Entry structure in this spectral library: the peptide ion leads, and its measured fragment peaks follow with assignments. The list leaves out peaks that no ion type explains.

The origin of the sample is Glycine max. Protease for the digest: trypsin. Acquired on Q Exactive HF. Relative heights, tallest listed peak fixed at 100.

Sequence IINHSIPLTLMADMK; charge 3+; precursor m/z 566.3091
129.102: 63.38 <y1-H2O+>
130.086: 41.87 <y1-NH3+>
147.113: 76.42 <y1+>
183.149: 54.25 <internal IP-CO>
187.144: 47.12 <internal LT-CO>
197.128: 16.37 <internal LT-H2O>
199.180: 48.56 <a2+>
211.144: 25.83 <internal IP>
215.139: 43.43 <internal LT>
217.135: 19.89 <internal LM-CO>
227.175: 20.50 <b2+>
245.131: 17.72 <internal LM>
252.109: 22.81 <internal NH>
278.153: 100.00 <y2+>
318.111: 58.20 <internal MAD>
393.179: 31.40 <y3+>
450.283: 21.24 <a4+>
452.224: 16.69 <internal INHS>
464.217: 47.51 <y4+>
478.280: 14.42 <b4+>
547.297: 45.90 <b5-H2O+>
595.256: 86.91 <y5+>
660.383: 57.81 <b6-H2O+>
678.394: 72.75 <b6+>
708.341: 32.28 <y6+>
809.388: 64.11 <y7+>
888.524: 16.47 <b8+>
Confidence: 0.99

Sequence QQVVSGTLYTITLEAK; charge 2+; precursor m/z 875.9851
129.102: 34.79 <y1-H2O+>
130.086: 21.03 <y1-NH3+>
136.076: 39.45 <imm Y>
147.113: 35.38 <y1+>
187.143: 20.68 <internal TL-CO>
197.127: 19.17 <internal TL-H2O>
215.139: 27.08 <internal TL>
218.150: 33.96 <y2+>
239.114: 57.47 <b2-H2O+>
240.097: 100.00 <b2-NH3+>
257.123: 68.46 <b2+>
329.183: 19.08 <y3-H2O+>
338.182: 48.54 <b3-H2O+>
339.165: 93.75 <b3-NH3+>
347.193: 18.13 <y3+>
356.193: 46.63 <b3+>
438.238: 22.79 <b4-NH3+>
561.322: 42.58 <y5+>
775.457: 20.81 <y7+>
938.523: 20.65 <y8+>
1209.673: 25.90 <y11+>
1296.713: 44.31 <y12+>
Confidence: 0.99

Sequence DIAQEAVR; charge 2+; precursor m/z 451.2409
72.082: 9.20 <imm V>
84.045: 4.00 <imm E-H2O>
86.097: 63.57 <imm L/I>
88.040: 4.47 <a1+>
102.055: 3.83 <imm E>
143.118: 4.93 <internal AV-CO>
157.133: 24.55 <internal IA-CO>
171.113: 3.22 <internal AV>
175.119: 14.70 <y1+>
185.128: 9.88 <internal IA>
200.103: 6.40 <internal AQ>
201.123: 100.00 <a2+>
229.118: 16.02 <b2+>
257.159: 3.61 <y2-NH3+>
345.225: 9.67 <y3+>
474.272: 13.54 <y4+>
585.292: 4.70 <y5-NH3+>
602.331: 11.86 <y5+>
673.362: 36.55 <y6+>
Confidence: 0.99